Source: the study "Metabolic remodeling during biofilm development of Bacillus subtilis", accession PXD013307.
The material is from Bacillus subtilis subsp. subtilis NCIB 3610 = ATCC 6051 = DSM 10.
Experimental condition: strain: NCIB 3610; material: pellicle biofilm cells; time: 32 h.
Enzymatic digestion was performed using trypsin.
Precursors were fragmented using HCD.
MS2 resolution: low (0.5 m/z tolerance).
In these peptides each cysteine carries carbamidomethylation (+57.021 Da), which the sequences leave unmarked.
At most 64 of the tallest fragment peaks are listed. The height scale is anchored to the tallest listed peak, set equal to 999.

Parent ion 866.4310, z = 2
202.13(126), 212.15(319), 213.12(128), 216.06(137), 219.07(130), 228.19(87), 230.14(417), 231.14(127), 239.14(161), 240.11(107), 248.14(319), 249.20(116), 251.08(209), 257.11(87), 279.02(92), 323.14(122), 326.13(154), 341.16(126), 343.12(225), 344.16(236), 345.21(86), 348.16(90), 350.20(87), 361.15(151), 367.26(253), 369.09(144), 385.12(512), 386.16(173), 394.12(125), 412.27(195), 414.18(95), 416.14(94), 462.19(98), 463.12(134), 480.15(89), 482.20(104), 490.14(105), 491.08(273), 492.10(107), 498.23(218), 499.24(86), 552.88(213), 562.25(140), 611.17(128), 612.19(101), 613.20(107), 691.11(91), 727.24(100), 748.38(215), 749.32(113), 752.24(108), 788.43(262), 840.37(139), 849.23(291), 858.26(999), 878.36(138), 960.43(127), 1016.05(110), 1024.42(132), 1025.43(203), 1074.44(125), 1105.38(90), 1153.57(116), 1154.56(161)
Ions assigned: 248.14 y2 +TK | 385.12 y3 +H | 498.23 y4 +I | 748.38 y6 +HL | 1024.42 y8 +FE | 1153.57 y9 +E | 230.14 b2 +QT | 361.15 b3 +M | 212.15 b2-18 | 343.12 b3-18 | 344.16 b3-17 | 490.14 b4-18 | 491.08 b4-17 | 562.25 b5-17 | 202.13 a2 | 480.15 a4 | 858.26 prec-17^2 | 386.16 y3 iso1 | 492.10 b4-17 iso1 | 499.24 y4 iso1 | 749.32 y6 iso1
Top hit: QTMFAEFEHLIHTK
Assignment confidence: secure
Other possibilities: none
PTMs: none; Elemental formula: C79H118N20O22S; Theoretical neutral mass: 1730.8450 Da; Cleavages seen: 8 of 13; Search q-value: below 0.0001; Measured neutral mass: 1730.847 Da